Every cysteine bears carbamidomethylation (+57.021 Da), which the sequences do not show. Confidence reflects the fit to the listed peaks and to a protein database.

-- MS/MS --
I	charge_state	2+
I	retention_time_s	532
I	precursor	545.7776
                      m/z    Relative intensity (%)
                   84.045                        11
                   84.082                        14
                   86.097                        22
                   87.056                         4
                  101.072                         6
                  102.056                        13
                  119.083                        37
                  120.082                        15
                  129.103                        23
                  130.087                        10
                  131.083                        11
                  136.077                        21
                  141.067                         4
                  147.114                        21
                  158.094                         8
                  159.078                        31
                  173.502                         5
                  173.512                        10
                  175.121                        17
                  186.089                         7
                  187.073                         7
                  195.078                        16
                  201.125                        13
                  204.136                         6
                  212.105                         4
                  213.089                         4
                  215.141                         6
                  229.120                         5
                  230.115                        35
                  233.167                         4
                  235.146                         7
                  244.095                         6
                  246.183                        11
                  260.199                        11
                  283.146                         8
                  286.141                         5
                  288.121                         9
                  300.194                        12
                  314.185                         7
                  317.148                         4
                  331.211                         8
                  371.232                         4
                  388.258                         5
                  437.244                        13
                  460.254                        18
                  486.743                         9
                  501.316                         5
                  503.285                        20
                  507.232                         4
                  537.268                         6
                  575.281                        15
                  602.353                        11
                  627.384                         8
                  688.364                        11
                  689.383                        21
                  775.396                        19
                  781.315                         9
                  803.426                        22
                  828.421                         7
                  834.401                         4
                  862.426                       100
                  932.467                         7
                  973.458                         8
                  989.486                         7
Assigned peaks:
84.045  E-H2O immonium
84.082  K-NH3 immonium
86.097  L/I immonium
87.056  N immonium
101.072  Q immonium
102.056  E immonium
129.103  y1-H2O
130.087  y1-NH3
131.083  a2
141.067  b2-H2O
147.114  y1
159.078  b2
260.199  y2
288.121  b3
371.232  y3-NH3
388.258  y3
486.743  y9-NH3^2
503.285  y4
537.268  parent-NH3^2
602.353  y5
689.383  y6
803.426  y7
932.467  y8
989.486  y9
Best hit: TGENSVDQIK, probability 99%
Backbone bonds with an ion: 9 of 9; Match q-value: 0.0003; Residues whose order the peaks leave open: none

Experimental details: The sample originates from Saccharomyces cerevisiae. Conditions of this sample: method: nano C18 LC, Orbitrap Fusion DDA, label-free. Digest: trypsin. The fragmentation method was HCD.